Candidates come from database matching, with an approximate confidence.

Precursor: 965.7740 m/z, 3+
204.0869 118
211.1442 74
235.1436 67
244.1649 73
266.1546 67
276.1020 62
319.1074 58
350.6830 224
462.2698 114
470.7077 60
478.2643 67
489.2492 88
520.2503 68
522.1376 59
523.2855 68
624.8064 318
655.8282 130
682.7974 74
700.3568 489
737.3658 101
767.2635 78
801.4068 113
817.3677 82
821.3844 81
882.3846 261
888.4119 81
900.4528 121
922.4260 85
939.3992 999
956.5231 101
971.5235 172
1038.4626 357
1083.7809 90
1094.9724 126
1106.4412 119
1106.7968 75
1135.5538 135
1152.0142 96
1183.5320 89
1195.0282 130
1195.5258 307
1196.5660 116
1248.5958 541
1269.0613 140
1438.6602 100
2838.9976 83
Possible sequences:
- LGSTFSLDTSMSMNSSPLVGPEC(cam)DHPK at M+1 (prob. 90%)
Modifications: carbamidomethylation on C23 | Monoisotopic mass: 2893.2932 Da | Cleavages seen: 7 of 26 | Order not shown by the fragments: L1-F5, S6-L7, D8-S16, P17-L18, P21-H25, P26-K27
Peak labels: 939.3992: y8, 1248.5958: y11, 1038.4626: y9, 624.8064: y11(2+), 1195.5258: y22(2+) iso1, 882.3846: y7, 1195.0282: y22(2+), 1094.9724: y20(2+), 244.1649: y2

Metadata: The sample is from Homo sapiens. Recorded for this sample: strain: U2OS; extract: His10-SUMO-2 conjugate purification (denaturing). Cleavage enzyme: trypsin. Note that fragmentation was by HCD.